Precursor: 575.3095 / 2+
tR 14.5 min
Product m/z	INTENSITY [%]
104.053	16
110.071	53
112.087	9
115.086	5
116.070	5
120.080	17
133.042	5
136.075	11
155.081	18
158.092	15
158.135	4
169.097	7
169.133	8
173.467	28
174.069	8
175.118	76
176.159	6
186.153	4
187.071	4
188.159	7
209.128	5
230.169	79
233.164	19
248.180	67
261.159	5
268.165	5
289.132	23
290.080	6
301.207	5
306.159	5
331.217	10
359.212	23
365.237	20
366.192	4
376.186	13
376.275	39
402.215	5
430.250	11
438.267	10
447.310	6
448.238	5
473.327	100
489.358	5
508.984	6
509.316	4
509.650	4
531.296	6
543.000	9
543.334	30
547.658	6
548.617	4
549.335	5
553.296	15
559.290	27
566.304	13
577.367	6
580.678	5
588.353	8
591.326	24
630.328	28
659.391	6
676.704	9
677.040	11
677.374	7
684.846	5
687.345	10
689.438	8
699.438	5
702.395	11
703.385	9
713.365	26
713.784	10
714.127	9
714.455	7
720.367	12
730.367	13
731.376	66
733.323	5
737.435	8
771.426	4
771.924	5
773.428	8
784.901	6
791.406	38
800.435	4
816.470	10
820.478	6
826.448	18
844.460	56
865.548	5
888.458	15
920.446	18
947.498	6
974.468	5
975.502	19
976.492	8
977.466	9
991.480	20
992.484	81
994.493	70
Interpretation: [TMT6plex]-EAEATLMR
Certainty: 99%
PTMs: a TMT 6/10/11-plex tag on the N-terminus
Chemical formula: C45[13C]4H85N12[15N]O16S
Calculated monoisotopic mass: 1148.6062 Da
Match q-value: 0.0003
Source protein: RNA polymerase II transcription factor B subunit 3 (CTHT_0060790, G0SF48)
Species: Chaetomium thermophilum
Precursor neutral mass: 1148.604 Da
Order not shown by the fragments: none
Assigned peaks:
- y1 +R, 175.12
- y2 +M, 306.16
- y5 +ATL, 591.33
- y6 +E, 720.37
- y7 +A, 791.41
- b1 +[TMT6plex]-E, 359.21
- b2 +A, 430.25
- b3 +E, 559.29
- b4 +A, 630.33
- b5 +T, 731.38
- b6 +L, 844.46
- b7 +M, 975.50
- y1-NH3, 158.09
- y2-NH3, 289.13
- y3-NH3, 402.22
- b5-H2O, 713.37
- b6-H2O, 826.45
- a1, 331.22
- a3, 531.30
- a5, 703.39
- a6, 816.47
- a7, 947.50
- precursor-H2O²⁺, 566.30
- imm. M, 104.05
- imm. R-NH3, 112.09
- tag ion, 230.17

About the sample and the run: The sample was taken from Thermochaetoides thermophila. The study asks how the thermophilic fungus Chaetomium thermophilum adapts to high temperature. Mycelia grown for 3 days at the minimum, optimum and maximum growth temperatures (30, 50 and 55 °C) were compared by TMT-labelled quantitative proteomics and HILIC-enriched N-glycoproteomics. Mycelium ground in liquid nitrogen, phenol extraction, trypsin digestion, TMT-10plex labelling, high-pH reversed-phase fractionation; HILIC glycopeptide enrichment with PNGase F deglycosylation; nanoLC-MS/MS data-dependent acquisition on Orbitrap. Recorded for this sample: strain: CGMCC 3.17990; material: mycelium; medium: CCM medium; time: 3 days growth; temperature: 30, 50 and 55 °C mixed in one TMT set; fraction: 6. Digestion: trypsin. Instrument used: Q Exactive Plus. Fragmentation used: HCD.